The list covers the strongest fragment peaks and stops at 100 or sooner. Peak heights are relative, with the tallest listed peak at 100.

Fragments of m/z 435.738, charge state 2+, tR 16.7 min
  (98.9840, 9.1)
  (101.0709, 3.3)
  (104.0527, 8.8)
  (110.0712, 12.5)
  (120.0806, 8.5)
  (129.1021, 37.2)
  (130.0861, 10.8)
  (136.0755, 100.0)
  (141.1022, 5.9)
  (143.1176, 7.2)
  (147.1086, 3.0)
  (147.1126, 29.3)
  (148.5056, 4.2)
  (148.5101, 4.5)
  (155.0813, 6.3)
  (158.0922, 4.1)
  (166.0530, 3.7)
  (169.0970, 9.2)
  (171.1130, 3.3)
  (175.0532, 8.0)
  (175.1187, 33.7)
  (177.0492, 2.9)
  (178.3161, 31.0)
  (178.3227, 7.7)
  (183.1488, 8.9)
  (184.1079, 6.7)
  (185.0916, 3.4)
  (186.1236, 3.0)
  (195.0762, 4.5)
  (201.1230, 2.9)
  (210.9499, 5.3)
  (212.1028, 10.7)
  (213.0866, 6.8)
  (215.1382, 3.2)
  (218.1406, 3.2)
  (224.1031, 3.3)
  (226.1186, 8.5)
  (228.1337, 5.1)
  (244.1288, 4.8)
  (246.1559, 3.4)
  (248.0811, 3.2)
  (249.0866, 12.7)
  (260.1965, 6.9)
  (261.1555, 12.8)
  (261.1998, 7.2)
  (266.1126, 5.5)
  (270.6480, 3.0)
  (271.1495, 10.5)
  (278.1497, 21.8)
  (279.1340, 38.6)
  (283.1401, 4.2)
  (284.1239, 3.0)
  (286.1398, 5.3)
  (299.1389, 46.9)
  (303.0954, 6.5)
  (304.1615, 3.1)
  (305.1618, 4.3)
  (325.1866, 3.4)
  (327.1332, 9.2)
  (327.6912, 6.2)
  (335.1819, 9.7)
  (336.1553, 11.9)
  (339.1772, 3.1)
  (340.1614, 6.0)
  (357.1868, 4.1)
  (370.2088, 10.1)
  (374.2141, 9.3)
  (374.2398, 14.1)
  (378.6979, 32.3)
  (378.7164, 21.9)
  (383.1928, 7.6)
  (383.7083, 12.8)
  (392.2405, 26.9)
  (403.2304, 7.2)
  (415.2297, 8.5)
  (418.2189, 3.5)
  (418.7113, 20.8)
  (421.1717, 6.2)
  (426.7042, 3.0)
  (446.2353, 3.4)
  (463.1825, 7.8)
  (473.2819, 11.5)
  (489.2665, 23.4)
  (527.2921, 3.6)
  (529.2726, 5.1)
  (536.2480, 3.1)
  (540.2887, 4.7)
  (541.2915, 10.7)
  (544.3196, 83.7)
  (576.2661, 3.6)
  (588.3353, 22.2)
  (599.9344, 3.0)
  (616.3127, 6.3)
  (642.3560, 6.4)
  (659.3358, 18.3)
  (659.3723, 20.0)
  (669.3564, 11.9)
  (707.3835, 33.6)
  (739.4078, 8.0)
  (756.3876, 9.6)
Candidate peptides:
1) NPAVDLNK	confident
Molecular formula: C37H63N11O13 | Calculated monoisotopic mass: 869.4607 Da | Share of listed intensity explained: 19% | Bond coverage: 7 of 7 | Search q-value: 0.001
Fragment matches:
* 147.1126 = y1 +K
* 261.1555 = y2 +N
* 374.2398 = y3 +L
* 489.2665 = y4 +D
* 588.3353 = y5 +V
* 659.3723 = y6 +A
* 378.7164 = y7^2 +P
* 212.1028 = b2 +NP
* 283.1401 = b3 +A
* 129.1021 = y1-H2O
* 130.0861 = y1-NH3
* 244.1288 = y2-NH3
* 195.0762 = b2-NH3
* 266.1126 = b3-NH3
* 184.1079 = a2
Looks chimeric with: YYAVQAR, 2+, precursor 435.73. Ions: y1 175.1187, y2 246.1559, b2 327.1332, y3 374.2141, y4 473.2819, y5 544.3196, y6 707.3835

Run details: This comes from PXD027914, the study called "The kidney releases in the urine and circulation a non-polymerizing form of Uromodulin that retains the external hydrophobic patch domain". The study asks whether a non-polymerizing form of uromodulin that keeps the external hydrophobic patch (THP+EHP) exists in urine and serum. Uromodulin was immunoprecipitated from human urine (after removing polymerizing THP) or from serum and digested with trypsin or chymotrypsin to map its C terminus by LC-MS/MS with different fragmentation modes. Sample conditions: organism: Homo sapiens; method: Orbitrap Fusion Lumos, trypsin digest, EThcD. The digesting enzyme was trypsin. Dissociation method: HCD.